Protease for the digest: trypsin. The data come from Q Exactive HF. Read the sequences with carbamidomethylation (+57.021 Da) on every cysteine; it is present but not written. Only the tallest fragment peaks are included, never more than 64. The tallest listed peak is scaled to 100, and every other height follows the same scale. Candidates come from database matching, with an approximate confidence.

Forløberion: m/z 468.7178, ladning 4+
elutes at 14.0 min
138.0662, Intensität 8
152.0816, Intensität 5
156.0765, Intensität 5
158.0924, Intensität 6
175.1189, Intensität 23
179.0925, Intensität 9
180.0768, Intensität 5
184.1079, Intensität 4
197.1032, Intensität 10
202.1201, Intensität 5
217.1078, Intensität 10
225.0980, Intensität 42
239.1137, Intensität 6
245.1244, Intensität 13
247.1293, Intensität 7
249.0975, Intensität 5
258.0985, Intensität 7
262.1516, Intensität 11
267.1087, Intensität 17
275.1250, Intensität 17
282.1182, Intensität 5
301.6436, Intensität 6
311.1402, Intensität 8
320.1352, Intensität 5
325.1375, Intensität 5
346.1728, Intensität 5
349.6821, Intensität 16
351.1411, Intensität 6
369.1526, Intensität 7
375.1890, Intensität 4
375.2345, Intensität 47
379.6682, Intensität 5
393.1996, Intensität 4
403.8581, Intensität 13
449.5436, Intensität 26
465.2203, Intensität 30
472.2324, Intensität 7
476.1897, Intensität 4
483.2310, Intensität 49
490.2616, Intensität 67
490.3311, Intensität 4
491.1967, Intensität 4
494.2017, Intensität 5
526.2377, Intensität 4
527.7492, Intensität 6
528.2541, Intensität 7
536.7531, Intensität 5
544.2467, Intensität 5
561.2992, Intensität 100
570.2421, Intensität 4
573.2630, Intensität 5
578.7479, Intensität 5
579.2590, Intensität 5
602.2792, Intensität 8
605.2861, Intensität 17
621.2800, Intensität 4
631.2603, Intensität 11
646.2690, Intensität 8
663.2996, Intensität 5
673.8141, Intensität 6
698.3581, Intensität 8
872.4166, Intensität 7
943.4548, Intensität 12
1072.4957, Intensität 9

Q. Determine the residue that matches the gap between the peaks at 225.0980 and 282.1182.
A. The gap comes to 57.0202. The residue that fits is glycine (G), residue mass 57.0215.

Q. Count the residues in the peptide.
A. The peptide has 17 residues.

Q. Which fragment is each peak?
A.
ion	m/z
y1	175.1189
y2	262.1516
y3	375.2345
y4	490.2616
y5	561.2992
y6	698.3581
y6^2+	349.6821
y7^2+	393.1996
y8	872.4166
y9	943.4548
y9^2+	472.2324
y10	1072.4957
y10^2+	536.7531
y11^2+	605.2861
y11^3+	403.8581
y12^2+	673.8141
y12^3+	449.5436
b2	225.0980
b3	282.1182
b4	369.1526
b5	526.2377
b6	663.2996
y1-17	158.0924
y2-17	245.1244
y10-18^2+	527.7492
b4-18	351.1411
b6-17	646.2690
b11-18^2+	578.7479
a2	197.1032
HE-28 internal	239.1137
HH-28 internal	247.1293
HE-18 internal	249.0975
HE internal	267.1087
HH internal	275.1250
y10-18^2+ isotope	528.2541

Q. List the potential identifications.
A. HSGSR[+0.9840]HHEASSHADISR
Confidence: 0.90
Next best: n/a